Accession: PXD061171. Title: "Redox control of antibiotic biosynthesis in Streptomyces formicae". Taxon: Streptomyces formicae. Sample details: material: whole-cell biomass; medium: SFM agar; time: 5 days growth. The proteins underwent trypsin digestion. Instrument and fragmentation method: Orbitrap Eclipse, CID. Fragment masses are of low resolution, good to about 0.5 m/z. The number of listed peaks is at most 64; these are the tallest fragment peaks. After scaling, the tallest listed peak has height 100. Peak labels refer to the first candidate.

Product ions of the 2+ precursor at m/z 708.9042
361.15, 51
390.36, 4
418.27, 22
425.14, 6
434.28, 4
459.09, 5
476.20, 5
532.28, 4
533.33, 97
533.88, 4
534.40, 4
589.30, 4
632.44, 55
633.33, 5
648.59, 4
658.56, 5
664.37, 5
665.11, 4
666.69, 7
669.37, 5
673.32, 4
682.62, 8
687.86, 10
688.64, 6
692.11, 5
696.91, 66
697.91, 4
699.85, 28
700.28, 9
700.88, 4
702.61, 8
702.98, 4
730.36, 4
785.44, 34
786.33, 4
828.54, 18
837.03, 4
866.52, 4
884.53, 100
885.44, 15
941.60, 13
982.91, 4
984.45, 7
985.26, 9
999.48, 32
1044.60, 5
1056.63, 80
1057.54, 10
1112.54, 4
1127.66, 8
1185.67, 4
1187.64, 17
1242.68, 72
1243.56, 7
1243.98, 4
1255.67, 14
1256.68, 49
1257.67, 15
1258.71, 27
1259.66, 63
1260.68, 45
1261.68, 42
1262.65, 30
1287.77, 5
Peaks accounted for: y3 (361.15); a1 (390.36); b1 (418.27); y4-NH3 (459.09); y4 (476.20); b2 (533.33); y5 (589.30); b3 (632.44); b3 M+1 (633.33); prec-H2O^2+ (699.85); y7 (785.44); y7 M+1 (786.33); b5 (828.54); y8-H2O (866.52); y8 (884.53); y8 M+1 (885.44); b6 (941.60); y9 (999.48); b7 (1056.63); b7 M+1 (1057.54); b8 (1127.66); b9 (1242.68); b9 M+1 (1243.56)
Best hit: [TMTpro]-LDVPVLDADR
Chance of being right: 0.99
Modifications: a TMTpro tag on the N-terminus
Elemental formula: C56[13C]7H106N14[15N]2O20
Error: -0.4 ppm
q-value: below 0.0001